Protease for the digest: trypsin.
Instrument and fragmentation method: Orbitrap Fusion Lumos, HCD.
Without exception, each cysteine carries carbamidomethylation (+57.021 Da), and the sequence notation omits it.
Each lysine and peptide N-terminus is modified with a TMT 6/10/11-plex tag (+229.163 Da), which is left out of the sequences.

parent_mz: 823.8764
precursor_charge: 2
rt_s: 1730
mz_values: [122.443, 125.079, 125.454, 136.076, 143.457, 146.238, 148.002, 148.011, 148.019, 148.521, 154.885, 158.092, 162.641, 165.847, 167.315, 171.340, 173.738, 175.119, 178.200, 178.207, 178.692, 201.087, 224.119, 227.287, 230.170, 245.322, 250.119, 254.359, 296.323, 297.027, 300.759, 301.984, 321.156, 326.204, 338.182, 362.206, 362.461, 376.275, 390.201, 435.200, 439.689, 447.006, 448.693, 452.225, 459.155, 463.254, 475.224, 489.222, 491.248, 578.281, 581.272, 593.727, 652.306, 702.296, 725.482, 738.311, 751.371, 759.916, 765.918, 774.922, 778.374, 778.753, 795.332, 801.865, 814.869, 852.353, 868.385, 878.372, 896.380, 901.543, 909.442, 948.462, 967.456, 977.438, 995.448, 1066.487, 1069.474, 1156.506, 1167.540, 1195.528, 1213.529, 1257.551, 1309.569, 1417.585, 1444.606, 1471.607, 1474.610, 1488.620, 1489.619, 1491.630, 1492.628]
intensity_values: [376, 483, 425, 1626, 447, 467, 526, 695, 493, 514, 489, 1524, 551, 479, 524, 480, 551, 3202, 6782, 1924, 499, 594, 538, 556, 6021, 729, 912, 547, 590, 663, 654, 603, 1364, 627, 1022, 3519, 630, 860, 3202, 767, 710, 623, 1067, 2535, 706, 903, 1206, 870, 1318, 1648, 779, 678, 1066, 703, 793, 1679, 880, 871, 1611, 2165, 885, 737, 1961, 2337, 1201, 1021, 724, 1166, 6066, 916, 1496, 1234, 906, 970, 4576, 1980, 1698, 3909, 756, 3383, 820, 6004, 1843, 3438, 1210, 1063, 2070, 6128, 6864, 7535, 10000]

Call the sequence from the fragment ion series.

Neutral precursor mass: 1645.738 Da, from m/z 823.8764 at charge 2+.

The y-ion series, read from the C-terminus, with a start of 19.018 (water plus a proton):
y1 175.119: +156.101 = R
y2 338.182: +163.063 = Y
y3 452.225: +114.043 = N
y4 581.272: +129.047 = E
y5 652.306: +71.034 = A
y6 751.371: +99.065 = V
y8 909.442: +158.071 = a gap that could be A + S, or G + T
y9 1069.474: +160.032 = C(+57.02)
y10 1156.506: +87.032 = S
y11 1257.551: +101.045 = T
MH+ exceeds the last y ion by 389.19, corresponding to C(+57.02) with the terminal +229.16

Reading from the N-terminal end, the b series starts at a proton (1.007):
b1 390.201: +389.194 = C(+57.02) with the terminal +229.16
b2 491.248: +101.047 = T
b3 578.281: +87.033 = S
b4 738.311: +160.030 = C(+57.02)
b5 795.332: +57.021 = G
b6 896.380: +101.048 = T
b7 995.448: +99.068 = V
b8 1066.487: +71.039 = A
b9 1195.528: +129.041 = E
b10 1309.569: +114.041 = N
Delta (MH+ - H2O - last b): 319.17 = a gap that could be R + Y

The spectrum matches CTSCGTVAENYR, whose calculated mass is 1645.739 Da.

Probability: 99%
Fragment annotation: 175.12 y1; 338.18 y2; 452.23 y3; 581.27 y4; 652.31 y5; 751.37 y6; 909.44 y8; 1069.47 y9; 1156.51 y10; 1257.55 y11; 390.20 b1; 491.25 b2; 578.28 b3; 738.31 b4; 795.33 b5; 896.38 b6; 995.45 b7; 1066.49 b8; 1195.53 b9; 1309.57 b10; 158.09 y1-NH3; 321.16 y2-NH3; 435.20 y3-NH3; 878.37 b6-H2O; 977.44 b7-H2O; 362.21 a1; 463.25 a2; 868.39 a6; 967.46 a7; 1167.54 a9; 814.87 parent-H2O^2+; 201.09 int AE; 136.08 imm Y; 230.17 cleaved tag